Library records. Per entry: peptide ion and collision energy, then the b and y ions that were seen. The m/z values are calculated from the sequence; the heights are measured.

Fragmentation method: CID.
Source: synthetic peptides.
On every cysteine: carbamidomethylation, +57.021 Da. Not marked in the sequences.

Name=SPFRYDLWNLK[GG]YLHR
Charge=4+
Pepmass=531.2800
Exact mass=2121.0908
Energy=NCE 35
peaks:
156.593, Intensität 2.0 "y2^2"
175.119, Intensität 3.0 "y1"
185.092, Intensität 3.0 "b2"
244.634, Intensität 3.0 "b4^2"
294.666, Intensität 2.0 "y4^2"
312.178, Intensität 6.0 "y2"
326.166, Intensität 4.0 "b5^2"
353.202, Intensität 1.0 "y7^3"
383.680, Intensität 7.0 "b6^2"
415.228, Intensität 4.0 "y8^3"
415.735, Intensität 13.0 "y5^2"
425.262, Intensität 5.0 "y3"
440.222, Intensität 7.0 "b7^2"
452.923, Intensität 5.0 "y9^3"
472.277, Intensität 9.0 "y6^2"
488.262, Intensität 13.0 "b4"
512.265, Intensität 8.0 "b11^3"
566.619, Intensität 1.0 "b12^3"
588.325, Intensität 13.0 "y4"
590.283, Intensität 4.0 "b9^2"
597.653, Intensität 7.0 "y12^3"
604.314, Intensität 1.0 "b13^3"
622.338, Intensität 29.0 "y8^2"
646.825, Intensität 100.0 "b10^2"
650.000, Intensität 1.0 "b14^3"
678.880, Intensität 18.0 "y9^2"
679.027, Intensität 27.0 "y14^3"
736.394, Intensität 6.0 "y10^2"
766.352, Intensität 4.0 "b6"
767.894, Intensität 2.0 "b11^2"
817.926, Intensität 2.0 "y11^2"
830.463, Intensität 3.0 "y5"
849.425, Intensität 1.0 "b12^2"
879.436, Intensität 7.0 "b7"
$$$$

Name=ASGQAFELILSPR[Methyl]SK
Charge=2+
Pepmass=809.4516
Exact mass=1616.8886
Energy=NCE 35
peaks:
344.156, Intensität 2.0 "b4"
404.262, Intensität 1.0 "y3"
415.194, Intensität 5.0 "b5"
501.314, Intensität 50.0 "y4"
528.824, Intensität 4.0 "y9^2"
562.262, Intensität 4.0 "b6"
588.346, Intensität 100.0 "y5"
602.358, Intensität 9.0 "y10^2"
637.877, Intensität 11.0 "y11^2"
691.305, Intensität 8.0 "b7"
692.883, Intensität 3.0 "b13^2"
701.430, Intensität 82.0 "y6"
701.906, Intensität 15.0 "y12^2"
730.417, Intensität 23.0 "y13^2"
736.399, Intensität 3.0 "b14^2"
773.933, Intensität 7.0 "y14^2"
814.515, Intensität 19.0 "y7"
917.473, Intensität 25.0 "b9"
927.599, Intensität 38.0 "y8"
1030.557, Intensität 23.0 "b10"
1056.641, Intensität 33.0 "y9"
1117.589, Intensität 14.0 "b11"
1203.710, Intensität 28.0 "y10"
1214.642, Intensität 1.0 "b12"
1274.747, Intensität 10.0 "y11"
1384.758, Intensität 2.0 "b13"
1459.827, Intensität 1.0 "y13"
1471.790, Intensität 1.0 "b14"
$$$$

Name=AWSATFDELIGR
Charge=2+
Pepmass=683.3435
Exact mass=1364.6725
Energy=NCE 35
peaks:
232.140, Intensität 28.0 "y2"
258.124, Intensität 30.0 "b2"
345.224, Intensität 32.0 "y3"
416.193, Intensität 8.0 "b4"
458.309, Intensität 16.0 "y4"
475.751, Intensität 4.0 "y8^2"
511.269, Intensität 4.0 "y9^2"
517.241, Intensität 14.0 "b5"
554.785, Intensität 12.0 "y10^2"
587.351, Intensität 22.0 "y5"
647.825, Intensität 12.0 "y11^2"
664.309, Intensität 26.0 "b6"
702.378, Intensität 40.0 "y6"
779.336, Intensität 10.0 "b7"
849.446, Intensität 56.0 "y7"
908.378, Intensität 10.0 "b8"
950.494, Intensität 64.0 "y8"
1021.463, Intensität 48.0 "b9"
1108.563, Intensität 100.0 "y10"
1134.547, Intensität 36.0 "b10"
1191.568, Intensität 6.0 "b11"
$$$$

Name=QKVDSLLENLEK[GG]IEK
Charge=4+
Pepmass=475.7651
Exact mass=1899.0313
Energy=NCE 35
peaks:
147.113, Intensität 3.0 "y1"
236.132, Intensität 2.0 "b4^2"
276.155, Intensität 7.0 "y2"
279.648, Intensität 1.0 "b5^2"
316.192, Intensität 5.0 "y4^2"
329.854, Intensität 1.0 "y7^3"
336.190, Intensität 14.0 "b6^2"
356.229, Intensität 4.0 "b3"
372.868, Intensität 3.0 "y8^3"
380.714, Intensität 5.0 "y5^2"
389.239, Intensität 12.0 "y3"
392.732, Intensität 7.0 "b7^2"
410.563, Intensität 33.0 "y9^3"
437.256, Intensität 11.0 "y6^2"
448.257, Intensität 10.0 "y10^3"
457.253, Intensität 24.0 "b8^2"
494.277, Intensität 13.0 "y7^2"
504.607, Intensität 3.0 "b12^3"
514.275, Intensität 15.0 "b9^2"
515.610, Intensität 2.0 "y12^3"
542.302, Intensität 6.0 "b13^3"
548.633, Intensität 3.0 "y13^3"
558.288, Intensität 43.0 "b5"
570.817, Intensität 15.0 "b10^2"
585.316, Intensität 3.0 "b14^3"
591.332, Intensität 70.0 "y14^3"
615.340, Intensität 100.0 "y9^2"
631.377, Intensität 22.0 "y4"
635.338, Intensität 3.0 "b11^2"
671.372, Intensität 15.0 "b6"
671.882, Intensität 7.0 "y10^2"
715.398, Intensität 10.0 "y11^2"
756.407, Intensität 4.0 "b12^2"
760.420, Intensität 16.0 "y5"
784.456, Intensität 1.0 "b7"
812.949, Intensität 2.0 "b13^2"
822.446, Intensität 2.0 "y13^2"
873.504, Intensität 2.0 "y6"
987.547, Intensität 3.0 "y7"
$$$$

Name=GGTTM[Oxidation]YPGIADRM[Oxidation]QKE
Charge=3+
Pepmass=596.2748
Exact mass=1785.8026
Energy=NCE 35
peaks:
354.179, Intensität 11.8 "y5^2"
464.181, Intensität 3.9 "b5"
503.753, Intensität 3.9 "y8^2"
532.264, Intensität 5.9 "y9^2"
580.790, Intensität 15.7 "y10^2"
662.322, Intensität 54.9 "y11^2"
735.839, Intensität 52.9 "y12^2"
786.363, Intensität 100.0 "y13^2"
820.382, Intensität 2.0 "b15^2"
836.887, Intensität 2.0 "y14^2"
$$$$

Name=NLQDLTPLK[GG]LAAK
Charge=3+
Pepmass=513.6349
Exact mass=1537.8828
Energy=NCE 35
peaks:
147.113, Intensität 1.0 "y1"
218.150, Intensität 6.0 "y2"
228.134, Intensität 11.0 "b2"
289.187, Intensität 5.0 "y3"
322.708, Intensität 3.0 "y5^2"
356.193, Intensität 9.0 "b3"
402.271, Intensität 12.0 "y4"
427.777, Intensität 100.0 "y7^2"
471.220, Intensität 8.0 "b4"
478.300, Intensität 24.0 "y8^2"
534.842, Intensität 4.0 "y9^2"
569.317, Intensität 3.0 "b9^2"
584.304, Intensität 14.0 "b5"
592.356, Intensität 34.0 "y10^2"
625.859, Intensität 3.0 "b10^2"
644.409, Intensität 12.0 "y5"
656.385, Intensität 40.0 "y11^2"
661.377, Intensität 4.0 "b11^2"
685.352, Intensität 17.0 "b6"
696.896, Intensität 3.0 "b12^2"
712.927, Intensität 10.0 "y12^2"
757.493, Intensität 4.0 "y6"
782.404, Intensität 2.0 "b7"
854.546, Intensität 18.0 "y7"
895.488, Intensität 2.0 "b8"
955.594, Intensität 1.0 "y8"
$$$$

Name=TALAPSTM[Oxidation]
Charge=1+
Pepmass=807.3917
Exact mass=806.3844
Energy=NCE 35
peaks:
267.101, Intensität 4.0 "y2"
286.176, Intensität 1.0 "b3"
451.186, Intensität 100.0 "y4"
522.223, Intensität 20.0 "y5"
541.298, Intensität 1.0 "b6"
635.307, Intensität 4.0 "y6"
642.346, Intensität 8.0 "b7"
$$$$

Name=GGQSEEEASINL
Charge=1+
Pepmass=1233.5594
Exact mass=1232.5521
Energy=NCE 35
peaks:
459.183, Intensität 8.0 "b5"
517.298, Intensität 2.0 "y5"
588.226, Intensität 6.0 "b6"
646.341, Intensität 4.0 "y6"
717.269, Intensität 14.0 "b7"
775.383, Intensität 4.0 "y7"
788.306, Intensität 54.0 "b8"
875.338, Intensität 40.0 "b9"
988.422, Intensität 98.0 "b10"
1102.465, Intensität 100.0 "b11"
1176.538, Intensität 2.0 "y11"
$$$$

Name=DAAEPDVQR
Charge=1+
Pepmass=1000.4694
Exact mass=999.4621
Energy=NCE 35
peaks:
402.246, Intensität 32.0 "y3"
517.273, Intensität 1.0 "y4"
614.326, Intensität 51.0 "y5"
698.299, Intensität 1.0 "b7"
743.368, Intensität 1.0 "y6"
814.405, Intensität 3.0 "y7"
885.442, Intensität 100.0 "y8"
$$$$

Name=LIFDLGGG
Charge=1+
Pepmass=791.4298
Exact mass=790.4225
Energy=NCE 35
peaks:
227.175, Intensität 2.0 "b2"
303.166, Intensität 5.0 "y4"
418.193, Intensität 9.0 "y5"
489.271, Intensität 57.0 "b4"
565.262, Intensität 37.0 "y6"
602.355, Intensität 100.0 "b5"
659.376, Intensität 61.0 "b6"
678.346, Intensität 1.0 "y7"
716.398, Intensität 56.0 "b7"
$$$$

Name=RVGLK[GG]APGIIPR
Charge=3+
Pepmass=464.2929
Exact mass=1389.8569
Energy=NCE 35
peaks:
175.119, Intensität 1.0 "y1"
256.177, Intensität 6.0 "b2"
272.172, Intensität 4.0 "y2"
313.198, Intensität 5.0 "b3"
326.711, Intensität 100.0 "y6^2"
334.714, Intensität 6.0 "b5^2"
362.229, Intensität 7.0 "y7^2"
370.232, Intensität 35.0 "b6^2"
385.256, Intensität 7.0 "y3"
418.759, Intensität 9.0 "b7^2"
426.282, Intensität 68.0 "b4"
447.269, Intensität 7.0 "b8^2"
483.298, Intensität 2.0 "y8^2"
498.340, Intensität 7.0 "y4"
503.811, Intensität 9.0 "b9^2"
539.840, Intensität 3.0 "y9^2"
555.361, Intensität 11.0 "y5"
560.353, Intensität 6.0 "b10^2"
652.414, Intensität 69.0 "y6"
668.420, Intensität 5.0 "b5"
723.451, Intensität 6.0 "y7"
739.457, Intensität 33.0 "b6"
$$$$

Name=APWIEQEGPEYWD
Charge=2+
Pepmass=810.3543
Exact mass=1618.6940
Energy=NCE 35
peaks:
320.124, Intensität 20.9 "y2"
355.176, Intensität 2.3 "b3"
468.261, Intensität 11.6 "b4"
483.187, Intensität 12.8 "y3"
597.303, Intensität 17.4 "b5"
612.230, Intensität 1.2 "y4"
709.283, Intensität 11.6 "y5"
725.362, Intensität 25.6 "b6"
766.304, Intensität 43.0 "y6"
854.404, Intensität 27.9 "b7"
895.347, Intensität 9.3 "y7"
911.426, Intensität 12.8 "b8"
1008.479, Intensität 3.5 "b9"
1023.405, Intensität 20.9 "y8"
1137.521, Intensität 44.2 "b10"
1152.448, Intensität 17.4 "y9"
1265.532, Intensität 3.5 "y10"
1300.584, Intensität 100.0 "b11"
$$$$